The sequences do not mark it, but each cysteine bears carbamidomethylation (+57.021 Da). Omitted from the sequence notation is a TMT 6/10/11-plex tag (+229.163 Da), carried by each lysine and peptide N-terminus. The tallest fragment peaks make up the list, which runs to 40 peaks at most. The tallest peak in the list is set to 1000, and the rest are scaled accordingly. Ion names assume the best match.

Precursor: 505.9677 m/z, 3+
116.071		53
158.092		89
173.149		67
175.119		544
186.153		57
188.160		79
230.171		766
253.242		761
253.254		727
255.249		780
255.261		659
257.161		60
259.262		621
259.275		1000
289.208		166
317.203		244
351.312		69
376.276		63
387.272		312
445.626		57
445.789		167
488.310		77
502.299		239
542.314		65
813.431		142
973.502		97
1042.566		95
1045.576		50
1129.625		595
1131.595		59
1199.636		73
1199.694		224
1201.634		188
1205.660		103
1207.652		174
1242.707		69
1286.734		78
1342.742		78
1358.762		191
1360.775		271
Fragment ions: 158.09: y(1)-NH3, 175.12: y(1), 230.17: cleaved tag, 257.16: y(2)-NH3, 289.21: a(1), 317.20: b(1), 387.27: y(3), 502.30: y(4), 542.31: b(3), 813.43: internal PQKDD, 1129.63: b(6), 1199.69: y(8), 1242.71: b(7)
Putative peptide: SPQKDDLVR [99%]
Mods: only the fixed ones
Formula: C60[13C]8H116N16[15N]2O20
Theoretical neutral mass: 1514.8822 Da
Error: -0.6 ppm
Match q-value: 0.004
Protein match: Vitellogenin (MGAL_10B083961, A0A8B6F3S5)
Residues: 2105-2113
Precursor neutral mass: 1514.881 Da
Cleavage: one end was not made by the enzyme
Order taken from the database: P2-Q3, K4-D5

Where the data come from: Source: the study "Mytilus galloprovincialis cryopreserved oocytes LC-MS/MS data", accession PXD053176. The origin of the sample is Mytilus galloprovincialis. Sample details: material: oocytes; multiplexed conditions: seawater control, DMSO 1.5 M, ethylene glycol 1.5 M, each cryoprotectant with flash freezing or monitored slow freezing; fraction: 4. Proteolysis: trypsin. Instrument = LTQ Orbitrap Elite.